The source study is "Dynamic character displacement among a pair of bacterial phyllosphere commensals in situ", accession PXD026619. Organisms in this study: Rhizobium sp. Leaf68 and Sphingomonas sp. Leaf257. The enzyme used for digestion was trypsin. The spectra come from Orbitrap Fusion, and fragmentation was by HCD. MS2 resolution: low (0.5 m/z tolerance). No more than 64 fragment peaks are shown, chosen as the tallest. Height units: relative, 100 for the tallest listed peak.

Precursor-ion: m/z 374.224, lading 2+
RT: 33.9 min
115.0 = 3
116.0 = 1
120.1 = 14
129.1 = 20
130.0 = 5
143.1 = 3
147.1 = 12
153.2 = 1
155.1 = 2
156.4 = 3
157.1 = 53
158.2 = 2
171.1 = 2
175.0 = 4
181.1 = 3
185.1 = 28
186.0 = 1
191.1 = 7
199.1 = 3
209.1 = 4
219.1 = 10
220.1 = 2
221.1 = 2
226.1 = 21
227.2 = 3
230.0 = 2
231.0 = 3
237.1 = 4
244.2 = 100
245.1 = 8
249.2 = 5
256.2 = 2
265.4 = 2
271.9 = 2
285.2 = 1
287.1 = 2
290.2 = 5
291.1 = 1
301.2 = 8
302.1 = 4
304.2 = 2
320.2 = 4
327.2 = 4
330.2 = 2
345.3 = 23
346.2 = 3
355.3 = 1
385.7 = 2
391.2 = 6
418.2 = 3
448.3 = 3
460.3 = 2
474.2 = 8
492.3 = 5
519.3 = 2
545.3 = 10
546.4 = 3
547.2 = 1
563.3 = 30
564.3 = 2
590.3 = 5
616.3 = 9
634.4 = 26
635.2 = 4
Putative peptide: LAAFTPK (99%)
Modified residues: none
Calculated monoisotopic mass: 746.4327 Da
Backbone bonds with an ion: 6 of 6
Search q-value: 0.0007
Stretches of unproven order: none
Assigned peaks: 120.1 imm(F), 129.1 y_1-H2O, 147.1 y_1, 157.1 a_2, 185.1 b_2, 226.1 y_2-H2O, 244.2 y_2, 256.2 b_3, 327.2 y_3-H2O, 345.3 y_3, 474.2 y_4-H2O, 492.3 y_4, 545.3 y_5-H2O, 563.3 y_5, 564.3 y_5 M+1, 616.3 y_6-H2O, 634.4 y_6, 635.2 y_6 M+1